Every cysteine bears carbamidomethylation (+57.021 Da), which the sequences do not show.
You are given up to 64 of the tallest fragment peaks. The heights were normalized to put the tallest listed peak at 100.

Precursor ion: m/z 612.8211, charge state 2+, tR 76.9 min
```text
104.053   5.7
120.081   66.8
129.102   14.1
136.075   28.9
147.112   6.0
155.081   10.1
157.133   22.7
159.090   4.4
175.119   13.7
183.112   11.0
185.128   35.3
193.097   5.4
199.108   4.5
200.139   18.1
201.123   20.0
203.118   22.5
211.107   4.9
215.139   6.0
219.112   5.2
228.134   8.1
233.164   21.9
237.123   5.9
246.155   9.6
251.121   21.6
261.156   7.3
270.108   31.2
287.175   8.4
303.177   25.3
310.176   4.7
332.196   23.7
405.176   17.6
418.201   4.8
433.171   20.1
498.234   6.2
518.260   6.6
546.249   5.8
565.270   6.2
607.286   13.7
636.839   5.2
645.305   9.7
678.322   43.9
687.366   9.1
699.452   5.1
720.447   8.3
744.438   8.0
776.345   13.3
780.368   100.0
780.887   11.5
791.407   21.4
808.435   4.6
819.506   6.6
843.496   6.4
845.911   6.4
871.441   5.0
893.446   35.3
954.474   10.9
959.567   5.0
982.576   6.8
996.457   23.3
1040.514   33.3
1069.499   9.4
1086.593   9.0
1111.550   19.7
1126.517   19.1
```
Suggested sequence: IAFITNFDQR (90%); else IAFLTNFDQR (10%)
Leucine and isoleucine cannot be told apart here.
Mods: none
Chemical formula: C56H85N15O16
Calculated mass: 1223.6299 Da
Intensity explained: 39%
Bonds covered: 8 of 9
Fragment assignments (top candidate): 120.081 imm. F | 157.133 a2 | 175.119 y1 | 185.128 b2 | 303.177 y2 | 332.196 b3 | 418.201 y3 | 565.270 y4 | 780.368 y6 | 893.446 y7 | 1040.514 y8 | 1111.550 y9

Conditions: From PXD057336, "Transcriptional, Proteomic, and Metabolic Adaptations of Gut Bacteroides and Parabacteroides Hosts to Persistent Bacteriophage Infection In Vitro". Digestion: trypsin. Which instrument and fragmentation? Orbitrap Exploris 480 and HCD.